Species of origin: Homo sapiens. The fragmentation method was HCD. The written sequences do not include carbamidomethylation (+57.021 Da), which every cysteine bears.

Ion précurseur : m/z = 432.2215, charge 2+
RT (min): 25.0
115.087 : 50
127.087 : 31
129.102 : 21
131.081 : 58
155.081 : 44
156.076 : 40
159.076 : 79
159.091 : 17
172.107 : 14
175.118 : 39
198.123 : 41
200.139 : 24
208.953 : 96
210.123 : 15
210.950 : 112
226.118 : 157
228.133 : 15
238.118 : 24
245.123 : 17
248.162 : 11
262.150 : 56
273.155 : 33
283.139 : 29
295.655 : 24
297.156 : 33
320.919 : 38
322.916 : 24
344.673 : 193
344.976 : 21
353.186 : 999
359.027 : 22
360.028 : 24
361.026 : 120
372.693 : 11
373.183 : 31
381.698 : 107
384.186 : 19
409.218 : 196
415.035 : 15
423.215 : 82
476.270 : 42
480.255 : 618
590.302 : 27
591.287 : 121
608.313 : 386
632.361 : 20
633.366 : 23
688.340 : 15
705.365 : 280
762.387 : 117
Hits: {"TGPQAFSR": 0.99}
Molecular formula: C37H58N12O12
Calculated monoisotopic mass: 862.4297 Da
Error: -1.5 ppm
Matched intensity: 83%
Backbone bonds with an ion: 7 of 7
Protein: Vasodilator-stimulated phosphoprotein (VASP, P50552)
Residues: 28-35
Species: Homo sapiens
Residues whose order the peaks leave open: none
Explained peaks:
y6^2+ 353.186
y4 480.255
y5 608.313
y6 705.365
y3 409.218
y6-NH3^2+ 344.673
internal-PQ 226.118
y5-NH3 591.287
y7 762.387
y7^2+ 381.698
p-H2O^2+ 423.215
b2 159.076
a2 131.081
y2 262.150
internal-GP 155.081
internal-PQ-CO 198.123
y1 175.118
internal-PQA 297.156
y7-NH3^2+ 373.183
internal-GP-CO 127.087
internal-GPQ 283.139
y5-H2O 590.302
b3-H2O 238.118
y5-H2O^2+ 295.655
b4 384.186
y2-NH3 245.123
a3 228.133
y6-NH3 688.340
y7-H2O^2+ 372.693